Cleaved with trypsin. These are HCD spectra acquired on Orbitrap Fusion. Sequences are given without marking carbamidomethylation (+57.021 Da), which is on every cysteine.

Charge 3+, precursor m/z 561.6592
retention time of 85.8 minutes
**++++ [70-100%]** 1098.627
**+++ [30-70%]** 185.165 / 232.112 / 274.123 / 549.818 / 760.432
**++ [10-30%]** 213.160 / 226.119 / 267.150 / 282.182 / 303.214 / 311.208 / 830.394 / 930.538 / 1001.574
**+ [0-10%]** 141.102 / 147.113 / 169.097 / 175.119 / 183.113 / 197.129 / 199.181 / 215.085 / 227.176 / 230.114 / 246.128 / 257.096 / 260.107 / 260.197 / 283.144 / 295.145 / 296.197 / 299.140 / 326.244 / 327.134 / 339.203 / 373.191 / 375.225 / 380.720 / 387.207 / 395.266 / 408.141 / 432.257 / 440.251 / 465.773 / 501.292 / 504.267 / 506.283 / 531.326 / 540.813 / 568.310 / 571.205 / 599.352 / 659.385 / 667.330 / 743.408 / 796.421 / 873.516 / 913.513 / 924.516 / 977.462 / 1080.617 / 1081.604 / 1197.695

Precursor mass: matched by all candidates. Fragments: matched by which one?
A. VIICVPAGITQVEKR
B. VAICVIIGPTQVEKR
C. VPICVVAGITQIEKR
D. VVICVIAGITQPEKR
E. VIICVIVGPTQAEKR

Choice A (VIICVPAGITQVEKR).

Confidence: very high
Peak assignments: 175.119 is y1; 303.214 is y2; 432.257 is y3; 531.326 is y4; 659.385 is y5; 760.432 is y6; 380.720 is y6++; 873.516 is y7; 930.538 is y8; 465.773 is y8++; 1001.574 is y9; 501.292 is y9++; 1098.627 is y10; 549.818 is y10++; 1197.695 is y11; 599.352 is y11++; 213.160 is b2; 326.244 is b3; 743.408 is y6-NH3; 913.513 is y8-NH3; 1080.617 is y10-H2O; 1081.604 is y10-NH3; 540.813 is y10-H2O++; 185.165 is a2; 141.102 is internal PA-CO; 169.097 is internal PA; 197.129 is internal VP; 199.181 is internal II-CO; 226.119 is internal PAG; 227.176 is internal II; 230.114 is internal TQ; 232.112 is internal CV-CO; 246.128 is internal IC-CO; 260.107 is internal CV; 274.123 is internal IC; 339.203 is internal PAGI; 373.191 is internal ICV; 387.207 is internal IIC; 440.251 is internal PAGIT; 568.310 is internal PAGITQ